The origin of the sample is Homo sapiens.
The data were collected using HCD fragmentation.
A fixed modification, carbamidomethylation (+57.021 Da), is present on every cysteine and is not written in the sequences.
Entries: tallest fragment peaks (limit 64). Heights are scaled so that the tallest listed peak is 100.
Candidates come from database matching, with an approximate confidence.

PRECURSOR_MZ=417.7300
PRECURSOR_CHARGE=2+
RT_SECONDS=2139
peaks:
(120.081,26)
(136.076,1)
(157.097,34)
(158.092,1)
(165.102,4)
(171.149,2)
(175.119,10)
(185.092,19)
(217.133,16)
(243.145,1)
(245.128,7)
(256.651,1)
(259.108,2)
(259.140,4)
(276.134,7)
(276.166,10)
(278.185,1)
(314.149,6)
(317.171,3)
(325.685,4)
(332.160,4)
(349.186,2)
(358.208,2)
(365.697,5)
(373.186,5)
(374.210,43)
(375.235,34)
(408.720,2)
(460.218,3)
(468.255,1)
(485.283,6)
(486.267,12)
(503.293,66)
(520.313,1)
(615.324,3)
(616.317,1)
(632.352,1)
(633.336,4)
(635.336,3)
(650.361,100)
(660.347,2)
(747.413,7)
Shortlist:
- SPFQVTR: 0.90
Modified residues: none; Molecular formula: C37H59N11O11; Calculated mass: 833.4396 Da; Error: +7.1 ppm; Protein: Dipeptidyl peptidase 3 (DPP3, Q9NY33); Protein positions: 242-248; Species: Homo sapiens; Residues whose order the peaks leave open: none
Peak identities:
* 175.119 = y1
* 276.166 = y2
* 375.235 = y3
* 503.293 = y4
* 650.361 = y5
* 325.685 = y5++
* 747.413 = y6
* 374.210 = y6++
* 185.092 = b2
* 332.160 = b3
* 460.218 = b4
* 158.092 = y1-NH3
* 259.140 = y2-NH3
* 358.208 = y3-NH3
* 485.283 = y4-H2O
* 486.267 = y4-NH3
* 243.145 = y4-H2O++
* 632.352 = y5-H2O
* 633.336 = y5-NH3
* 317.171 = y5-NH3++
* 365.697 = y6-NH3++
* 314.149 = b3-H2O
* 157.097 = a2
* 408.720 = precursor-H2O++
* 217.133 = PF-CO internal
* 245.128 = PF internal
* 276.134 = FQ internal
* 373.186 = PFQ internal
* 120.081 = immonium F